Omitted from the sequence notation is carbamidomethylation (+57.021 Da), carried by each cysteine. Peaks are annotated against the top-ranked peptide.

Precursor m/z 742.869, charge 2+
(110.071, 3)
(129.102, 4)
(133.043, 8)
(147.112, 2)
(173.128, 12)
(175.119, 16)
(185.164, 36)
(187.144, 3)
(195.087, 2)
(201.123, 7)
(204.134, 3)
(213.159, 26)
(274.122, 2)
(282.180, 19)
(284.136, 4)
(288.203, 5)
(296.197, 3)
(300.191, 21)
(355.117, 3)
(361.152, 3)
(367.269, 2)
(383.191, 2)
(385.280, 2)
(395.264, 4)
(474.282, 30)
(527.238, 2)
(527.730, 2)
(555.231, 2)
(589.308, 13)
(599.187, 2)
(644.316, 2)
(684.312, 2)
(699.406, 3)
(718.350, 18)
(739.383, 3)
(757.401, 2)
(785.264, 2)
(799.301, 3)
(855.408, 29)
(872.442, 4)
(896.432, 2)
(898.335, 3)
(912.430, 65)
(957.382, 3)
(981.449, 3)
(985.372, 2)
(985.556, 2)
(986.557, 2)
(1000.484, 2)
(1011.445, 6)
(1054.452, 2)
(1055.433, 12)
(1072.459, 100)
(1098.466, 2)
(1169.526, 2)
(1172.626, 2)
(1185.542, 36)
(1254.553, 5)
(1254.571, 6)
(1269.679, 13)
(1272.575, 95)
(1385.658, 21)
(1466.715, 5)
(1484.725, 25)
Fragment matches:
  175.119 y1 +R
  288.203 y2 +I
  474.282 y3 +W
  589.308 y4 +D
  718.350 y5 +E
  855.408 y6 +H
  912.430 y7 +G
  1072.459 y8 +C
  1185.542 y9 +L
  1272.575 y10 +S
  1385.658 y11 +L
  213.159 b2 +VL
  300.191 b3 +S
  896.432 b8
  1011.445 b9 +D
  1054.452 y8-H2O
  1055.433 y8-NH3
  527.730 y8-H2O^2+
  1254.571 y10-H2O
  282.180 b3-H2O
  395.264 b4-H2O
  185.164 a2
  1484.725 parent
  173.128 internal LS-CO
  195.087 internal GH
  201.123 internal LS
  274.122 internal LC
  355.117 internal CGH
  361.152 internal SLC
  110.071 immonium H
  133.043 immonium C(cam)
Best hit: VLSLCGHEDWIR
Confidence: 0.99
Mods: only the fixed ones | Elemental formula: C65H101N19O19S | Calculated monoisotopic mass: 1483.7242 Da | Matched intensity: 87% | Backbone bonds with an ion: 11 of 11 | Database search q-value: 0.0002 | Neutral mass: 1483.723 Da | Stretches of unproven order: none

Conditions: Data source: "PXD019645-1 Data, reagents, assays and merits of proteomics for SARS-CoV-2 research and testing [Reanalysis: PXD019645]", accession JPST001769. Proteolysis: trypsin. Note that the instrument was Orbitrap Fusion Lumos.